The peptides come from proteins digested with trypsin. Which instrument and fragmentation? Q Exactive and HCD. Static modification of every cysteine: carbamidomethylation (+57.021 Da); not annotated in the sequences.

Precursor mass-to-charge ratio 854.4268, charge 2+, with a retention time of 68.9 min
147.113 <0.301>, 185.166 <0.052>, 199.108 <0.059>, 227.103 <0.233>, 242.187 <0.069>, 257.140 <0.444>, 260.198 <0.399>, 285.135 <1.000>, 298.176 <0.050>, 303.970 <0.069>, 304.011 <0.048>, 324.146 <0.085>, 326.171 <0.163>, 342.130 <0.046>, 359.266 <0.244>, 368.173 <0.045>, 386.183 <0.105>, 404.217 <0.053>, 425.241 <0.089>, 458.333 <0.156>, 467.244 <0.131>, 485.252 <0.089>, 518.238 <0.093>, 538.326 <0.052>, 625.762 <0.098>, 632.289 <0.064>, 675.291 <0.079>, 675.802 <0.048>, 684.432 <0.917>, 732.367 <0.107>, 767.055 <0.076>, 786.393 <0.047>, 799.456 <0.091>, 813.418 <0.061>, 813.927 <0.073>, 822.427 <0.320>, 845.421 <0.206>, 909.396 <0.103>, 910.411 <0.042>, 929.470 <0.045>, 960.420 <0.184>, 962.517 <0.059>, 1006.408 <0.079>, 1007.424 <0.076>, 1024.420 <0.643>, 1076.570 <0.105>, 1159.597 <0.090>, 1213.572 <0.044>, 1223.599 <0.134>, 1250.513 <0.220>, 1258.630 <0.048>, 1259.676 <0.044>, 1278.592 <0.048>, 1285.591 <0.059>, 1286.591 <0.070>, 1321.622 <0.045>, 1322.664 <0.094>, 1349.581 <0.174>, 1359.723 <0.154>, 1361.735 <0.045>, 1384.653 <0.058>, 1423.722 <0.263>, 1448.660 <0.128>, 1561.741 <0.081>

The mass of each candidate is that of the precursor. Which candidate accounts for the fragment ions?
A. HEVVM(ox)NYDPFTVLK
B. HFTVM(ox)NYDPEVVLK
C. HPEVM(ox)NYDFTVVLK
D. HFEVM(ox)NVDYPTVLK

Option B, HFTVM(ox)NYDPEVVLK. The b and y ion matches total 7 for A, 23 for B, 10 for C and 9 for D.

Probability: 99%
Peak identities:
147.113 y1
199.108 int. PE-CO
227.103 int. PE
242.187 y2-H2O
257.140 a2
260.198 y2
285.135 b2
326.171 int. PEV
342.130 int. DPE
359.266 y3
368.173 b3-H2O
386.183 b3
425.241 int. PEVV
458.333 y4
467.244 b4-H2O
485.252 b4
538.326 int. PEVVL
625.762 b10++
632.289 b5
675.291 b11++
684.432 y6
799.456 y7
822.427 p-CH4SO++
845.421 p-H2O++
909.396 b7
960.420 b8-CH4SO
962.517 y8
1006.408 b8-H2O
1024.420 b8
1076.570 y9
1159.597 y10-CH4SO
1223.599 y10
1250.513 b10
1285.591 b11-CH4SO
1286.591 b11-CH4SO iso1
1322.664 y11
1349.581 b11
1359.723 y12-CH4SO
1384.653 b12-CH4SO
1423.722 y12
1448.660 b12
1561.741 b13